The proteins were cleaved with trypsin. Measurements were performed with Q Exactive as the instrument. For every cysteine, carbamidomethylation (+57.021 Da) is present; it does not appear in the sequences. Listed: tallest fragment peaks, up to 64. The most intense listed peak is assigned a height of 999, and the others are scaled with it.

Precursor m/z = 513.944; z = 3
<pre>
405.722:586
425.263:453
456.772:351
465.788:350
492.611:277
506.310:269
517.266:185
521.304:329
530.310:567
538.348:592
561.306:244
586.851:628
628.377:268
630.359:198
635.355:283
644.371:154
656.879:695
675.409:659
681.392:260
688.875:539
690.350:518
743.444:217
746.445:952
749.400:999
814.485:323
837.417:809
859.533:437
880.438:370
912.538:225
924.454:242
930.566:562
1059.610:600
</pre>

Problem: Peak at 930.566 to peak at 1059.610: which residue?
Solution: The spacing comes out at 129.044. That corresponds to glutamate (E), residue mass 129.043.

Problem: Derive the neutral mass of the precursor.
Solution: That works out to 1538.810 Da: (m/z − 1.00728) × 3.

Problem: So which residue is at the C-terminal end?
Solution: Arginine, symbol R.

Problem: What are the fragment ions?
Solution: 425.26 = y3 +IHR | 538.35 = y4 +L | 675.41 = y5 +H | 746.45 = y6 +A | 859.53 = y7 +I | 930.57 = y8 +A | 465.79 = y8^2+ | 1059.61 = y9 +E | 530.31 = y9^2+ | 586.85 = y10^2+ +I | 688.88 = y12^2+ +GM(+15.99) | 521.30 = y9-H2O^2+ | 656.88 = y12-CH4SO^2+ | 492.61 = p-CH4SO^3+

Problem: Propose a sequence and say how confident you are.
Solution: {"YGM(+15.99)IEAIAHLIHR": "very strong"}

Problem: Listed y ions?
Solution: y3, y4, y5, y6, y7, y8, y9, y10 and y12.